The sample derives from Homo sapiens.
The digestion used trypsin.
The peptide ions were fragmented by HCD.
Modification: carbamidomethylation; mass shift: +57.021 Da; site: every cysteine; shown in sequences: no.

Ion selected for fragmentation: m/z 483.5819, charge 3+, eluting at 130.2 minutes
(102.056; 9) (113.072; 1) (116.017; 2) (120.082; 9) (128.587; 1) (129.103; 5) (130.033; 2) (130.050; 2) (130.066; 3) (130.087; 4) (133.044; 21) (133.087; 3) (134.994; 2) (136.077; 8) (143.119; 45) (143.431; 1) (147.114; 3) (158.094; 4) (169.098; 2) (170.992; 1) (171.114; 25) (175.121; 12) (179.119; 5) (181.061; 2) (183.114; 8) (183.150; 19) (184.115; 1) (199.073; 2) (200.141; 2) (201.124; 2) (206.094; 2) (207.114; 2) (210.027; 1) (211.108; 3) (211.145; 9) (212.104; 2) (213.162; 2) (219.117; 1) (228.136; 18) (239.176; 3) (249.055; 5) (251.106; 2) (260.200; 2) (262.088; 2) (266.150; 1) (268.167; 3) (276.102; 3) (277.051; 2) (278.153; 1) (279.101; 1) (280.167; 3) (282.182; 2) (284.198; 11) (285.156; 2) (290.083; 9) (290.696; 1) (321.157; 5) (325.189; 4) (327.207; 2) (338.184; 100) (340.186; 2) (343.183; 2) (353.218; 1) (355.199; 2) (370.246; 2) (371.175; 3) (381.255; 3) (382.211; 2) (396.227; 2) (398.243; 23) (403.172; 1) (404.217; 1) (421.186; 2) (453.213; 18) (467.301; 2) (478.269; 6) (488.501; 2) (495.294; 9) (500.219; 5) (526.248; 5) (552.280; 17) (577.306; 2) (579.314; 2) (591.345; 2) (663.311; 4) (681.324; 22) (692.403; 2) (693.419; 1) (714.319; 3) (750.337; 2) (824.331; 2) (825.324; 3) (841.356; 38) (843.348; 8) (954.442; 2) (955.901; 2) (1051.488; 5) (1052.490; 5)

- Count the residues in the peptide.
  A total of 12 residues.

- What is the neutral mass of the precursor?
  1447.724 Da, i.e. (m/z − 1.00728) × 3.

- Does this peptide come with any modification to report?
  Yes. To be listed: deamidation on Q8.

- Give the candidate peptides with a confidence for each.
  {"AVLNPLCQ(+0.98)VDYR": "99%"}

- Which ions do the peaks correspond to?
  y2 (338.184) | a2 (143.119) | y6 (841.356) | b2 (171.114) | b4 (398.243) | y5 (681.324) | C(cam) immonium (133.044) | internal PL-CO (183.150) | y3 (453.213) | internal LN (228.136) | y4 (552.280) | y1 (175.121) | b3 (284.198) | b5 (495.294) | internal PL (211.145) | internal CQ(+0.98) (290.083) | Y immonium (136.077) | b5-NH3 (478.269) | y8 iso1 (1052.490) | y8 (1051.488) | y8^2 (526.248) | y2-NH3 (321.157) | internal PLCQ(+0.98) (500.219) | y1-NH3 (158.094) | internal LNP (325.189) | y5-H2O (663.311) | internal PLC (371.175) | internal PLCQ(+0.98)VD (714.319) | internal CQ(+0.98)-CO (262.088) | a4 (370.246) | y7 (954.442) | internal LN-CO (200.141) | internal NP (212.104) | internal VLN (327.207) | a5 (467.301) | internal VL (213.162) | y6^2 (421.186) | internal DY-CO (251.106) | y6-NH3 (824.331) | internal DY (279.101)

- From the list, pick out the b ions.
  b2, b3, b4 and b5.

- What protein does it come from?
  Protein transport protein Sec23A (SEC23A, Q15436), residues 68 to 79 (other genes whose proteins hold it: 1).

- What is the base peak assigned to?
  The peak at m/z 338.184 is y2: the last 2 residues (YR), charge 1+.